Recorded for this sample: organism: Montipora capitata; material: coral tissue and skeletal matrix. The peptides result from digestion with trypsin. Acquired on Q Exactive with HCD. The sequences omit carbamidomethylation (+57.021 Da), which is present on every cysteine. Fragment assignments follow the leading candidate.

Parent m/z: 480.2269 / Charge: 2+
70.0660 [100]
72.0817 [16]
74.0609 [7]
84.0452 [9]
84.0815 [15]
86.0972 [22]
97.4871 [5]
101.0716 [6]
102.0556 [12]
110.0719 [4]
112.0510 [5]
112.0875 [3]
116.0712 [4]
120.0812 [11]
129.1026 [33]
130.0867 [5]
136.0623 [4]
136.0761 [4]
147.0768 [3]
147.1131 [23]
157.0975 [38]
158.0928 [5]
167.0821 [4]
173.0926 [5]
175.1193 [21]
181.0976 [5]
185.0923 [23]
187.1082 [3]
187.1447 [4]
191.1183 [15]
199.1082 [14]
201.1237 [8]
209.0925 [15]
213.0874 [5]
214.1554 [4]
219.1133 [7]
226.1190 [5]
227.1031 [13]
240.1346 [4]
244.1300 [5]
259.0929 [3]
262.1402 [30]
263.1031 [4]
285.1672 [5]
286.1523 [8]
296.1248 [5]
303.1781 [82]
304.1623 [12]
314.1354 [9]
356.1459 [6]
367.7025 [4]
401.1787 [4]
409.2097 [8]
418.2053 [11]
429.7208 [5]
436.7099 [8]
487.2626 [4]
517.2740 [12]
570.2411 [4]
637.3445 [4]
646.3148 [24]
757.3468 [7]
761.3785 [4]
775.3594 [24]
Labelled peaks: [(175.1193, "y1"), (303.1781, "y2"), (418.2053, "y3"), (517.2740, "y4"), (646.3148, "y5"), (775.3594, "y6"), (436.7099, "y7++"), (185.0923, "b2"), (314.1354, "b3"), (158.0928, "y1-NH3"), (285.1672, "y2-H2O"), (286.1523, "y2-NH3"), (401.1787, "y3-NH3"), (757.3468, "y6-H2O"), (167.0821, "b2-H2O"), (296.1248, "b3-H2O"), (157.0975, "a2"), (199.1082, "int PE-CO"), (209.0925, "int PE-H2O"), (227.1031, "int PE"), (259.0929, "int EE"), (356.1459, "int PEE"), (570.2411, "int PEEVD"), (70.0660, "immonium P"), (72.0817, "immonium V"), (84.0452, "immonium E-H2O"), (101.0716, "immonium Q"), (102.0556, "immonium E"), (112.0875, "immonium R-NH3")]
First choice: SPEEVDQR
ID confidence: 99%
Elemental formula: C38H62N12O17; Mass error: +3.8 ppm; Backbone bonds with an ion: 7 of 7; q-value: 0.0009; Observed mass: 958.439 Da